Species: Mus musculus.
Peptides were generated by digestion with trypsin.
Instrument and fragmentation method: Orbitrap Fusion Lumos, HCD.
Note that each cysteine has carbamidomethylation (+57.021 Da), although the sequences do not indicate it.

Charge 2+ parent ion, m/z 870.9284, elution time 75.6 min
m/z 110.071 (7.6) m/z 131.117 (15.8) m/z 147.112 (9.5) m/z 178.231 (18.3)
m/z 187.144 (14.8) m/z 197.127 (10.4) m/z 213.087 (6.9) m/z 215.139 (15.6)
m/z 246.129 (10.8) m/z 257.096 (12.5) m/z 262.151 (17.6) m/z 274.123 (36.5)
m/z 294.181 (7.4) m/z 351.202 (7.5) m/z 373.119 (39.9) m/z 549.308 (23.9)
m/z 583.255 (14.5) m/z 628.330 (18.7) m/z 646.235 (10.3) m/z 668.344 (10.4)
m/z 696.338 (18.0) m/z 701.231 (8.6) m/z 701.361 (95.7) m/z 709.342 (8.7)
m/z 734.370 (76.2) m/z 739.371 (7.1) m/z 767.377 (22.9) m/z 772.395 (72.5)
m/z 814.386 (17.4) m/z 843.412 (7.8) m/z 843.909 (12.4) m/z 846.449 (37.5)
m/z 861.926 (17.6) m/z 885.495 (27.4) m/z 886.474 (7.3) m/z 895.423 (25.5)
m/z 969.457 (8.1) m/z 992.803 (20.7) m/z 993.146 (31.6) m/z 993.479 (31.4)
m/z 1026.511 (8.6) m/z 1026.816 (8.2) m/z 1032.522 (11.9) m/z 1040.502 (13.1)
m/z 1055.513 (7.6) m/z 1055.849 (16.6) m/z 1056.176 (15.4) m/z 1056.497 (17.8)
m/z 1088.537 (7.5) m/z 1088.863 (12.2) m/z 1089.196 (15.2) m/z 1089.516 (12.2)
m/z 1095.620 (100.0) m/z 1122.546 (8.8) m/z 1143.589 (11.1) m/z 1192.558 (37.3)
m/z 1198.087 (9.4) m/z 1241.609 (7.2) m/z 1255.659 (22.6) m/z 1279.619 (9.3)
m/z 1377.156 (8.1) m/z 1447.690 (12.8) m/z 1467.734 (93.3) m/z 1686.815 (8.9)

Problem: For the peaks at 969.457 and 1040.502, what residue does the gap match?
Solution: gap=71.045; residue=alanine (A); residue mass=71.037

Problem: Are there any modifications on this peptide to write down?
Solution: No.

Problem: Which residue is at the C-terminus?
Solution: The residue is arginine (R).

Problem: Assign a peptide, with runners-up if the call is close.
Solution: LCPDCPLLAPLNDSR, 99%

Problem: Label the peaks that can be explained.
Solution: 213.087 [internal-PD]; 246.129 [a2]; 262.151 [y2]; 274.123 [b2]; 373.119 [internal-CPD]; 583.255 [internal-PDCPL]; 628.330 [y11++]; 646.235 [b5]; 696.338 [internal-PDCPLL]; 701.361 [y6]; 734.370 [y13++]; 772.395 [y7]; 814.386 [y14++]; 861.926 [precursor-H2O++]; 969.457 [b8]; 1040.502 [b9]; 1095.620 [y10]; 1255.659 [y11]; 1467.734 [y13]

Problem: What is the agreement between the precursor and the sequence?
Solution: The m/z calculates to 870.9240, so the error is +5.0 ppm.

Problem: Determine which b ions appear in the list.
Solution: b2, b5, b8 and b9.

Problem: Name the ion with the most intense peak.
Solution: mz=1095.620; ion=y10; description=the last 10 residues (PLLAPLNDSR), charge 1+